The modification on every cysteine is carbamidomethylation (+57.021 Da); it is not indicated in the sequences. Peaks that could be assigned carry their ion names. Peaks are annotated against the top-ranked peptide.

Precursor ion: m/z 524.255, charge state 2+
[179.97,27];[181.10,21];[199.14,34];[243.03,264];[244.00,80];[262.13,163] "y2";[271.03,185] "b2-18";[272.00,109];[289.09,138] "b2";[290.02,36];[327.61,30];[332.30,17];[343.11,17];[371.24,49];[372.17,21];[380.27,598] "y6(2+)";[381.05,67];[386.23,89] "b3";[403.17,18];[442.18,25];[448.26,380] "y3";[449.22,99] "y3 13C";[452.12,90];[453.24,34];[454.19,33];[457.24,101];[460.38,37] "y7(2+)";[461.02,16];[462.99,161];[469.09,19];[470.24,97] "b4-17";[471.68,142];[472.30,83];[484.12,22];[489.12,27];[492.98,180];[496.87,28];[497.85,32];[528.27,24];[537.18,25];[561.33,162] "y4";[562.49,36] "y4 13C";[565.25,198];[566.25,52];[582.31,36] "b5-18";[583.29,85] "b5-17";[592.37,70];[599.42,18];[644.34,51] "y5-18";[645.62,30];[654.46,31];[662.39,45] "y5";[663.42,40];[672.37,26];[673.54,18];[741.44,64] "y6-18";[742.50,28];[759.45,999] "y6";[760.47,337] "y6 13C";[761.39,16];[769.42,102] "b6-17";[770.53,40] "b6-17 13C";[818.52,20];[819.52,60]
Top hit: QCPTLWRS (near certain, 99%)
Modifications: only the fixed ones | Bonds covered: 6 of 7 | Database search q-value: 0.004 | Precursor neutral mass: 1046.495 Da | Termini: one end was not made by the enzyme | Stretches of unproven order: R7-S8

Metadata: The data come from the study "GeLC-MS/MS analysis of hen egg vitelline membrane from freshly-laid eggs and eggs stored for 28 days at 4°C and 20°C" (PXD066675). The analysed material came from Gallus gallus. Sample details: strain: Lohmann Tradition laying hens; material: egg vitelline membrane; time: 28 days storage; treatment: storage at 4 °C. Enzyme used for proteolysis: trypsin. Spectrometer: LTQ Orbitrap Velos. Fragment m/z values are accurate only to about 0.5.